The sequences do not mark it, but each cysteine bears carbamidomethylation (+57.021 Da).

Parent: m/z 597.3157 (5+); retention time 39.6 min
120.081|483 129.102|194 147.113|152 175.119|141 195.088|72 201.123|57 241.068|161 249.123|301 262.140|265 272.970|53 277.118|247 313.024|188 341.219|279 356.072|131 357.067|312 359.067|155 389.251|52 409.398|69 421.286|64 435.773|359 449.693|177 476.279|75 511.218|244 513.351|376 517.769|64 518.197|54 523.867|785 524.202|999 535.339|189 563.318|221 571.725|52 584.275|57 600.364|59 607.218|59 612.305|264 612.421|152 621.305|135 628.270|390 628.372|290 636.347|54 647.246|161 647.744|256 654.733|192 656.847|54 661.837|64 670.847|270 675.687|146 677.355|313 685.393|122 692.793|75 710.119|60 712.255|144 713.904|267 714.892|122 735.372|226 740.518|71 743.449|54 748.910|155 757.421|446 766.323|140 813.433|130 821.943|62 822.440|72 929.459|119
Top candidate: (+42.01)-STIDREGKPGGTVESGNGEDLTKVPLKR - 0.90
Modifications: acetylation on the N-terminus
Formula: C125H212N38O46
Calculated monoisotopic mass: 2981.5418 Da
Bonds covered: 13 of 27
From protein: Lariat debranching enzyme (DBR1, Q9UK59)
Residues: 485-512
Taxon: Homo sapiens
Neutral mass: 2981.542 Da
Order taken from the database: S1-K8, P9-T12, G18-E19, D20-L21, P25-K27
Ion assignments:
| m/z | ion |
|---|---|
| 175.12 | y1 |
| 421.29 | y7 2+ |
| 513.35 | y4 |
| 535.34 | y9 2+ |
| 612.31 | b12-H2O 2+ |
| 612.42 | y5 |
| 621.31 | b12 2+ |
| 628.37 | y11 2+ |
| 661.84 | b13-H2O 2+ |
| 670.85 | b13 2+ |
| 685.39 | y12 2+ |
| 713.90 | y13 2+ |
| 735.37 | b14 2+ |
| 740.52 | y6 |
| 748.91 | y14-NH3 2+ |
| 757.42 | y14 2+ |
| 813.43 | y15-NH3 2+ |
| 821.94 | y15 2+ |
| 822.44 | y15 2+ 13C |
| 929.46 | b8 |

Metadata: Organism: Homo sapiens. Fragment ions were generated by HCD.